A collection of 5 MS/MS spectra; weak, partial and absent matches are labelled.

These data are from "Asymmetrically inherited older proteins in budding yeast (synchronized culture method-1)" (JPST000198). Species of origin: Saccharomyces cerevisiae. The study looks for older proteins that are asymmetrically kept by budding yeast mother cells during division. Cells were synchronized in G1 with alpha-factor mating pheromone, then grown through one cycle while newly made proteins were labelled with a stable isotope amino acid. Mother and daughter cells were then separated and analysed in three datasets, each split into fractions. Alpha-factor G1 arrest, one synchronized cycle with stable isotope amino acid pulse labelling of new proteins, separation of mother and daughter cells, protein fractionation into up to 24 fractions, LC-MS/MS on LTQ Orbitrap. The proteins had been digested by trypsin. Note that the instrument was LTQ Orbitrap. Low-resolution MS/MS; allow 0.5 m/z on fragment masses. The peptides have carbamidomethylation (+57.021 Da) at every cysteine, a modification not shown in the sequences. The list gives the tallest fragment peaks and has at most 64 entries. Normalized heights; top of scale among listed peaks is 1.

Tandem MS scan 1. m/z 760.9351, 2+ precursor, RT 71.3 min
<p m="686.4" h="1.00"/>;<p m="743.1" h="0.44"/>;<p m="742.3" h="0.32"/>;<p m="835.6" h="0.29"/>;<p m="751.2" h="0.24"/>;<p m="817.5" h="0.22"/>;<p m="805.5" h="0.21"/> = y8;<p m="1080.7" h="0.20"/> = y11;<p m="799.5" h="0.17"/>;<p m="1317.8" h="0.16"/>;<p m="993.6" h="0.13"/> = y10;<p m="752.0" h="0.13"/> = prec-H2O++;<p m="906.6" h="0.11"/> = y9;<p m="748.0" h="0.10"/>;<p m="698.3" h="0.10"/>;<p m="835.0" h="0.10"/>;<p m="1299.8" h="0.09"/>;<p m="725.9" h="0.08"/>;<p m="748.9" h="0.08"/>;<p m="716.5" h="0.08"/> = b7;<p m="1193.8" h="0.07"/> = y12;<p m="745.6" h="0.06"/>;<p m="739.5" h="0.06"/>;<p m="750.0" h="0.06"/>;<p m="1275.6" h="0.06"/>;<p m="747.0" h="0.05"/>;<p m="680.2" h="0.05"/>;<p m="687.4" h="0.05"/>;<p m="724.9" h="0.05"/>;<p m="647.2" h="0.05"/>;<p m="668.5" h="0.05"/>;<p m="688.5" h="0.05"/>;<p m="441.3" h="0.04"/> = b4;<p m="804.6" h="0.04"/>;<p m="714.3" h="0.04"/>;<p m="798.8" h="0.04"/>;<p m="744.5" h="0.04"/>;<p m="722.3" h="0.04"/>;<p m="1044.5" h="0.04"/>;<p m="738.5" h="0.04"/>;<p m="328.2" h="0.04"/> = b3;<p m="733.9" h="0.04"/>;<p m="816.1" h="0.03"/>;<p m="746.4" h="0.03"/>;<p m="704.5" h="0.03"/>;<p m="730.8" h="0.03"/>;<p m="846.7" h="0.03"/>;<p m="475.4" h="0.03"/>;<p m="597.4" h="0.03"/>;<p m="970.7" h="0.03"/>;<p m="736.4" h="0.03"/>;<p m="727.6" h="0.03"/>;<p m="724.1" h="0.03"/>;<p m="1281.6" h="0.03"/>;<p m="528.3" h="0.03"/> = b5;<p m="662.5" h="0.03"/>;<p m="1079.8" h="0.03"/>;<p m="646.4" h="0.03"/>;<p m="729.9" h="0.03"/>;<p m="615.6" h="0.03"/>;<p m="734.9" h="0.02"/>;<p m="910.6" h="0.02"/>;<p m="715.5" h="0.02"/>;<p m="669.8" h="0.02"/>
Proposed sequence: VEVISSTLPNTGIGK[Label:13C(6)]
Match probability: 80%
Runners-up: something unlisted (prob. 20%)
Precursor neutral mass: 1519.856 Da

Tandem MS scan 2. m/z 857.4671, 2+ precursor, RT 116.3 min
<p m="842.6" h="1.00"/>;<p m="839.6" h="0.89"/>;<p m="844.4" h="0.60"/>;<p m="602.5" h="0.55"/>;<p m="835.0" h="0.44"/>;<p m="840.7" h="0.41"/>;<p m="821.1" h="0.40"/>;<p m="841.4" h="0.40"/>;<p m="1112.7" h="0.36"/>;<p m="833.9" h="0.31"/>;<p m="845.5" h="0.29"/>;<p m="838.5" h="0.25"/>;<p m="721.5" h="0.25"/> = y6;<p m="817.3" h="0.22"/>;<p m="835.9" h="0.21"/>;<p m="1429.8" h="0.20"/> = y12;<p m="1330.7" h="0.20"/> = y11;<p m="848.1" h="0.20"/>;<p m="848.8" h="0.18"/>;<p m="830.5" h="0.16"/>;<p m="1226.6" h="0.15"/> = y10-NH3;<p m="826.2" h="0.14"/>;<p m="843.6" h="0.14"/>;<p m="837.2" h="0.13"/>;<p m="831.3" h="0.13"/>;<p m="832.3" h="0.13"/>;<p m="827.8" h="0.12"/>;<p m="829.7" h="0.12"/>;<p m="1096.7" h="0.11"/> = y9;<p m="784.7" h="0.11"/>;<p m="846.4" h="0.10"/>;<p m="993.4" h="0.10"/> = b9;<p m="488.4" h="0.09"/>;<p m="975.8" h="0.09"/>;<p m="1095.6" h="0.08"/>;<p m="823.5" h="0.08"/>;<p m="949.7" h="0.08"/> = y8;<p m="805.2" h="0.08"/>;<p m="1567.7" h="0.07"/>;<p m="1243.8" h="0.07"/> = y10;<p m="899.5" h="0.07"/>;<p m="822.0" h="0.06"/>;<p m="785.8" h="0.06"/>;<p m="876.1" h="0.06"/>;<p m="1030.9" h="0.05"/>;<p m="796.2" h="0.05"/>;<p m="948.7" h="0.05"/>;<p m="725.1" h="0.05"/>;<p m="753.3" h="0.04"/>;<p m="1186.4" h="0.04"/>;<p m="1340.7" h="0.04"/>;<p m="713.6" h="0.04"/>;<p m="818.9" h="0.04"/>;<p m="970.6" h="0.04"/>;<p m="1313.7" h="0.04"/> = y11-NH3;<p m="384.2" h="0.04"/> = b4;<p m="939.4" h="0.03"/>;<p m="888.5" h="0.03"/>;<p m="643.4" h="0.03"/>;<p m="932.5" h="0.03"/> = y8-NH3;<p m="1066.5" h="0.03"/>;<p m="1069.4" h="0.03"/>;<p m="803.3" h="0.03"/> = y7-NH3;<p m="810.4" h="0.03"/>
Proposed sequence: NGIVSFFEVLNNNIK[Label:13C(6)]
Match probability: 65%
Runners-up: something unlisted (prob. 35%)
Precursor neutral mass: 1712.920 Da

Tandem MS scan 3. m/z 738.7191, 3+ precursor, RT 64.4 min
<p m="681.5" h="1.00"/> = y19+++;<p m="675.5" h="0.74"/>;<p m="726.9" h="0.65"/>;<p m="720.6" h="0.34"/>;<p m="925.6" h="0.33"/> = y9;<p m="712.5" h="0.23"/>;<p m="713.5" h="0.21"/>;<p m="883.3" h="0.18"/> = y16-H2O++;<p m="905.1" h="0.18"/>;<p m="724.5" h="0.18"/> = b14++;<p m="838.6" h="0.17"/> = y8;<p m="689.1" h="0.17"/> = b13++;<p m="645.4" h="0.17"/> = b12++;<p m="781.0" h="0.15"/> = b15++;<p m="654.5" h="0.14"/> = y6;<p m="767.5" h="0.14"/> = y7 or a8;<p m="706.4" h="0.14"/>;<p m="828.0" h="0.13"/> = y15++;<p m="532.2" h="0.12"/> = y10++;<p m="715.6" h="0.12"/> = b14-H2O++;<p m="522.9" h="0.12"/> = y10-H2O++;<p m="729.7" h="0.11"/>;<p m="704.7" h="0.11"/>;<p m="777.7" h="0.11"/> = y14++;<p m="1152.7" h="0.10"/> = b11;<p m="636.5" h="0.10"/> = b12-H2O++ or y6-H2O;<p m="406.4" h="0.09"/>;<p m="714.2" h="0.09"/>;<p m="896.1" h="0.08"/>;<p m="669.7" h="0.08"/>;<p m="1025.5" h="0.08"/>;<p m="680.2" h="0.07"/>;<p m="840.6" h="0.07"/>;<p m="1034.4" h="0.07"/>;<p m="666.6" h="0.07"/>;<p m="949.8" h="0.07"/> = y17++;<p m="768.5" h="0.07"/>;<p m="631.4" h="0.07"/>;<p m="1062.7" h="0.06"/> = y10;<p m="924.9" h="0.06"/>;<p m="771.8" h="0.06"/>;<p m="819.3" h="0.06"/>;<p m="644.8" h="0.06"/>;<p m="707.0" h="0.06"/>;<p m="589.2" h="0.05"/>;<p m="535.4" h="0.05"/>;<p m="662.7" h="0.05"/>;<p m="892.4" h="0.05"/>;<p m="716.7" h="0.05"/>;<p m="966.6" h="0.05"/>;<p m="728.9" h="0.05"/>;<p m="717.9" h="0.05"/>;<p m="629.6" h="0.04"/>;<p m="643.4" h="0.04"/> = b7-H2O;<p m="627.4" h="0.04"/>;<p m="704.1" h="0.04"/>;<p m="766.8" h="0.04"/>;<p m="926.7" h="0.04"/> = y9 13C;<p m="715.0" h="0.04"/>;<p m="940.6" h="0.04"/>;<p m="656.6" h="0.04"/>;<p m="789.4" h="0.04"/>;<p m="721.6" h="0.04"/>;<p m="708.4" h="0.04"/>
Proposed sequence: GDGSDQTK[Label:13C(6)]PLFHSAILETSAK[Label:13C(6)]
Match probability: 90%
Species: Saccharomyces cerevisiae
Precursor neutral mass: 2213.135 Da

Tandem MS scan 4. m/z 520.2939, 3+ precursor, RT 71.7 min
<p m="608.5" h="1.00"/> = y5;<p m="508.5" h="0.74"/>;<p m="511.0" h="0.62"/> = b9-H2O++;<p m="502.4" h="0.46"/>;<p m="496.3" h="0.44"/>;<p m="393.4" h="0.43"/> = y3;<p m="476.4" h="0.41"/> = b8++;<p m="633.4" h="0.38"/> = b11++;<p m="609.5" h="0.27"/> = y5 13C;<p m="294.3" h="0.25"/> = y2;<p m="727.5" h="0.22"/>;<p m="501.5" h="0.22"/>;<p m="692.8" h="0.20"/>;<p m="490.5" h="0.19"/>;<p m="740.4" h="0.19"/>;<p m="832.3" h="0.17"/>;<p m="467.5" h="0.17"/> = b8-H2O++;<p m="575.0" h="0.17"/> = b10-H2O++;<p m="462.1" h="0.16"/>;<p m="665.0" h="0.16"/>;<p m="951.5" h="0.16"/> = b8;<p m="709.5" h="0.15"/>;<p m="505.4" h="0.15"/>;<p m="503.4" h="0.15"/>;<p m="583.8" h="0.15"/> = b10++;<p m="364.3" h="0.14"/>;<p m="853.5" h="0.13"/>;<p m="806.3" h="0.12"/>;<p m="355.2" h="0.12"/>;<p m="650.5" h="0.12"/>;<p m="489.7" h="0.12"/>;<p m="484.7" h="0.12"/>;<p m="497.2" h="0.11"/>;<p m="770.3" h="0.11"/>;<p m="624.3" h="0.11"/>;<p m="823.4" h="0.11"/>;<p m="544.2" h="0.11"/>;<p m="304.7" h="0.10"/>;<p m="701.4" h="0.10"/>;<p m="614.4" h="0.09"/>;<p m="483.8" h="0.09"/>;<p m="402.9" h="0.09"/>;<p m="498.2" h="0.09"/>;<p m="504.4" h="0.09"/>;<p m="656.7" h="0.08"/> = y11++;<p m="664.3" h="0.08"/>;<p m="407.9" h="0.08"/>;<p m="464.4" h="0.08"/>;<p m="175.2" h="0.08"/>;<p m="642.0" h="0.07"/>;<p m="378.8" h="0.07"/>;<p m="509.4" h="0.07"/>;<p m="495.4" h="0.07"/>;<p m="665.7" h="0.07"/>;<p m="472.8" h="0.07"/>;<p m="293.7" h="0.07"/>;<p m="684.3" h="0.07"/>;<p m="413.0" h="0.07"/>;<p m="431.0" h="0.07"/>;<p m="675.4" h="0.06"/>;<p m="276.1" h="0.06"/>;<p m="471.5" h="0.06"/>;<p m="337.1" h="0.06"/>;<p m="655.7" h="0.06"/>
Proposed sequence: IK[Label:13C(6)]NEESMLSQVLR[Label:13C(6)]
Match probability: 25%
Runners-up: something unlisted (prob. 75%)
Precursor neutral mass: 1557.860 Da

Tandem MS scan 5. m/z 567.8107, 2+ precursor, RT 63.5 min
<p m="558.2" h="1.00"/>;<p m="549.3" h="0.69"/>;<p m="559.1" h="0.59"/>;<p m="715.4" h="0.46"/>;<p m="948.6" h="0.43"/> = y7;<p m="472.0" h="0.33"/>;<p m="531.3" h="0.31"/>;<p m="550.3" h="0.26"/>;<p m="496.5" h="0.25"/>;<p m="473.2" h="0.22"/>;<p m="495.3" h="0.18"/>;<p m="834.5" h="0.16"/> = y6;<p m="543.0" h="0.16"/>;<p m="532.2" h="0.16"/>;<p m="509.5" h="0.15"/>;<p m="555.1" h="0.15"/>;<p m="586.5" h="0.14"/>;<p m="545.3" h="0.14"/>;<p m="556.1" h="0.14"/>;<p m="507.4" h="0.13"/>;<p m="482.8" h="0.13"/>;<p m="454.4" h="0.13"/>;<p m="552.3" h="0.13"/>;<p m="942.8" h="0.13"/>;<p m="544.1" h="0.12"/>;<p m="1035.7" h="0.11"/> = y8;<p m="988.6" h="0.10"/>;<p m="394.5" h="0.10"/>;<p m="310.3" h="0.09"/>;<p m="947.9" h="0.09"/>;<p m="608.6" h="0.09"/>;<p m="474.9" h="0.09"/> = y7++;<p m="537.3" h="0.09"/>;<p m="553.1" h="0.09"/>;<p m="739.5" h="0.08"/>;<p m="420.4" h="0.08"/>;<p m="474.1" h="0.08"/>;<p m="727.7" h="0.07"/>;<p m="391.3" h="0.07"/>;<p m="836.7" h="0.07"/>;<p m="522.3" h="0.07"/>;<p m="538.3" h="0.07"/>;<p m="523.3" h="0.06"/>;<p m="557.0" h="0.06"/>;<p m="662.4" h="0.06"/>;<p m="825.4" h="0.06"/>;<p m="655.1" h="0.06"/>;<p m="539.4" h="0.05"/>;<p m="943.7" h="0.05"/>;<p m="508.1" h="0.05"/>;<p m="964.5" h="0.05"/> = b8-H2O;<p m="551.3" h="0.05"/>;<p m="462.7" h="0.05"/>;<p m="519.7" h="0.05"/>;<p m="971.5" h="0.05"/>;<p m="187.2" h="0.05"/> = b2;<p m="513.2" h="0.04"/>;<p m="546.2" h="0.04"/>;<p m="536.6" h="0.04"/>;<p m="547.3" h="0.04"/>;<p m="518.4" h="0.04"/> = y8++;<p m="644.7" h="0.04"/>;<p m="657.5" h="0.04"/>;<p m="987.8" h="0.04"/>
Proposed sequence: VSNLEIYYK[Label:13C(6)]
Match probability: 90%
Species: Saccharomyces cerevisiae
Precursor neutral mass: 1133.607 Da